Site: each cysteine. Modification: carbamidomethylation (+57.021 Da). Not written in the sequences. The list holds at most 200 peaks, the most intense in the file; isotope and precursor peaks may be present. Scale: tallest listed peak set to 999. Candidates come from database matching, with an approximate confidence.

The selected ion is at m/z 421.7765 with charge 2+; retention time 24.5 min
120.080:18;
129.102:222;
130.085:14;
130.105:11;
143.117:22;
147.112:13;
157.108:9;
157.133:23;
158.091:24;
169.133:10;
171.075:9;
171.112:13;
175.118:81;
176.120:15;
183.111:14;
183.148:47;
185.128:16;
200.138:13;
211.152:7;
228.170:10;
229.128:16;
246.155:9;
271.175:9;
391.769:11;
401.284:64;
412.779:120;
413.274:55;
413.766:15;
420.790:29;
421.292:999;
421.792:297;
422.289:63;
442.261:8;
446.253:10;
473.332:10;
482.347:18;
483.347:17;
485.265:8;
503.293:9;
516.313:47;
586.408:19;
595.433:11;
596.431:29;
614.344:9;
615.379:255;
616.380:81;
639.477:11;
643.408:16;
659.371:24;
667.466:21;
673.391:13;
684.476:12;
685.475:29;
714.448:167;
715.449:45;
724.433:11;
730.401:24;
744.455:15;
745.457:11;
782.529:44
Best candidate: KVVDILR
Conf.: 99%
Mods: none
Calculated mass: 841.5385 Da
Bonds covered: 5 of 6
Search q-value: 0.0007
Observed mass: 841.538 Da
Order taken from the database: none
Identified fragments: 615.38 -> y5 | 714.45 -> y6 | 175.12 -> y1 | 616.38 -> y5 13C | 401.28 -> y3 | 516.31 -> y4 | 715.45 -> y6 13C | 158.09 -> y1-NH3 | 176.12 -> y1 13C | 228.17 -> b2 | 157.11 -> y1-H2O | 271.18 -> y2-NH3 | 442.26 -> b4

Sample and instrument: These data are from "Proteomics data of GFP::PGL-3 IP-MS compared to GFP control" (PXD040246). The material is from Caenorhabditis elegans. Protein cleavage by trypsin. The measurements used Orbitrap Exploris 480 as the mass spectrometer and HCD for fragmentation.